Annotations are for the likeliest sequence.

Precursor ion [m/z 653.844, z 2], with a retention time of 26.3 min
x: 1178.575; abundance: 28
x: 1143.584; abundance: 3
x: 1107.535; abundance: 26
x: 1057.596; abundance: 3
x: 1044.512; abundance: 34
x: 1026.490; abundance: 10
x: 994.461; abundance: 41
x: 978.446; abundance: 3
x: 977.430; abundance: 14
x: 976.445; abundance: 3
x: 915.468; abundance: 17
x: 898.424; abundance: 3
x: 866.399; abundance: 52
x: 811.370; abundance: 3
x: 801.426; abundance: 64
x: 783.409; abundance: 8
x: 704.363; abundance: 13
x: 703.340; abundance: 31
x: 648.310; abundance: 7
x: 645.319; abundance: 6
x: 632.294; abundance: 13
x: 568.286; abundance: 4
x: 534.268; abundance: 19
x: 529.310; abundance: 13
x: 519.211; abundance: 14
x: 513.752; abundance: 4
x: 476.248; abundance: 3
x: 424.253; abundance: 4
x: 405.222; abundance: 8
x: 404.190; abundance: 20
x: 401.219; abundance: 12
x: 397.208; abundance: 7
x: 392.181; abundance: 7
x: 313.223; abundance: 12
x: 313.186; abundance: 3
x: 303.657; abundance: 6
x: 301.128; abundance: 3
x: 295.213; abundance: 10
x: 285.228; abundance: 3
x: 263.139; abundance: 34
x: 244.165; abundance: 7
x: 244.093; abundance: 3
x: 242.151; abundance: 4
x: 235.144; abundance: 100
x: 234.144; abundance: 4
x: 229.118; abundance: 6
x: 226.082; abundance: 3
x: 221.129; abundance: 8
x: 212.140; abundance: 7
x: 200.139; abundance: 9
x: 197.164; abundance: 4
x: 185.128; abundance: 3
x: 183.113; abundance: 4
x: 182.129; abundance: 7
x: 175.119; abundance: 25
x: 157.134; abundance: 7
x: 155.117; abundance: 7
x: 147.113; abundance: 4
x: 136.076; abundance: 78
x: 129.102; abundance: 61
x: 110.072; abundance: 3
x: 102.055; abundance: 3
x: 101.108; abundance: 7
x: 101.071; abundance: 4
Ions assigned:
  136.076 Y immonium
  866.399 y7+
  994.461 y8+
  703.340 y6+
  1178.575 y10+
  1107.535 y9+
  175.119 y1+
  404.190 y3+
  977.430 y8-NH3+
  519.211 y4+
  632.294 y5+
  313.223 b3+
  295.213 b3-H2O+
  200.139 b2+
  157.134 int(AI-CO)
  182.129 b2-H2O+
  101.108 a1+
  645.319 precursor-NH3++
  229.118 int(ID)
  424.253 b4-NH3+
  101.071 Q immonium
  242.151 int(IQ)
  183.113 b2-NH3+
  313.186 int(AIQ)
  185.128 int(AI)
  476.248 int(AIQY)
  976.445 y8-H2O+
  285.228 a3+
Best candidate: KAIQYAIDNDR
Estimated probability: 0.99
Mods: none
Calculated monoisotopic mass: 1305.6677 Da
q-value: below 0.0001
Measured neutral mass: 1305.673 Da
Order taken from the database: N9-D10

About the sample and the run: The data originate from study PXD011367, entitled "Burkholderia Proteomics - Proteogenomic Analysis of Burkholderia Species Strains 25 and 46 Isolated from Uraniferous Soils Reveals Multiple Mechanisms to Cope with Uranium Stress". The biological source of the sample is Burkholderia sp. H5.7(2011). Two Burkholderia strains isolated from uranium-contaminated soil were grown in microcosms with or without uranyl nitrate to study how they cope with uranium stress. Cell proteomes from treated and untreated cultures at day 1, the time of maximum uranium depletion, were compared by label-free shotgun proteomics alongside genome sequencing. Sample details: strain: SRS-46; genome: SAMN08567954; material: cells; treatment: uranyl nitrate; dose: 1000 µM uranium; time: 1 day; medium: 4 M medium with 0.04% yeast extract. For digestion, trypsin was used. These spectra were measured on Q Exactive.